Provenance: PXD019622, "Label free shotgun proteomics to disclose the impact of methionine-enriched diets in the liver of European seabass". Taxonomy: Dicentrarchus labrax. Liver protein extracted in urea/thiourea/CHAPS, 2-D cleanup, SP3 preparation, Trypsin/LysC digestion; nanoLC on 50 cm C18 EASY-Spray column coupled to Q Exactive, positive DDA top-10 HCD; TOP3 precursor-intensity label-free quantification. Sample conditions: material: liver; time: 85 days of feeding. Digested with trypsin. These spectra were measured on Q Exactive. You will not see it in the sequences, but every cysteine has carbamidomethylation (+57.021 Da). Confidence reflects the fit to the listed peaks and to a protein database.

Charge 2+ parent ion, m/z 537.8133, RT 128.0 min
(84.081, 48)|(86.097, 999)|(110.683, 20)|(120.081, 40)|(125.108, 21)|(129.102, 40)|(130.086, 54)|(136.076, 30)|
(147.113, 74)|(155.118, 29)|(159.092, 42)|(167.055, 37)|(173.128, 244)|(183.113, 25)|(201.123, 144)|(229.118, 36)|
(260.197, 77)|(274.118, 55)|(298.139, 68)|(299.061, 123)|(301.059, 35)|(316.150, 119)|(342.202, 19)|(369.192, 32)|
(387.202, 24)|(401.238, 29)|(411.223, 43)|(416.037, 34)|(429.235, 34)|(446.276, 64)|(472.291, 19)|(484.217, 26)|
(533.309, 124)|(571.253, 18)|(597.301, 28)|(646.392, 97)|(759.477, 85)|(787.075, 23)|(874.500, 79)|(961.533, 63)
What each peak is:
- immonium K-NH3, 84.081
- immonium L/I, 86.097
- y1-H2O, 129.102
- y1-NH3, 130.086
- y1, 147.113
- immonium W, 159.092
- a2, 173.128
- b2-H2O, 183.113
- b2, 201.123
- int. DL, 229.118
- y2, 260.197
- int. SW, 274.118
- b3-H2O, 298.139
- b3, 316.150
- int. DLL, 342.202
- int. LSW-H2O, 369.192
- int. LSW, 387.202
- a4, 401.238
- b4-H2O, 411.223
- b4, 429.235
- y3, 446.276
- y4, 533.309
- y5, 646.392
- y6, 759.477
- y7, 874.500
- y8, 961.533
Proposed sequence: LSDLLSWIK, probability 0.99
Mods: none; Calculated monoisotopic mass: 1073.6121 Da; Error: -0.0 ppm; Intensity explained: 85%; Bonds covered: 8 of 8; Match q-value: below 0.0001; Protein's organism: Dicentrarchus labrax; Observed mass: 1073.612 Da; Order taken from the database: none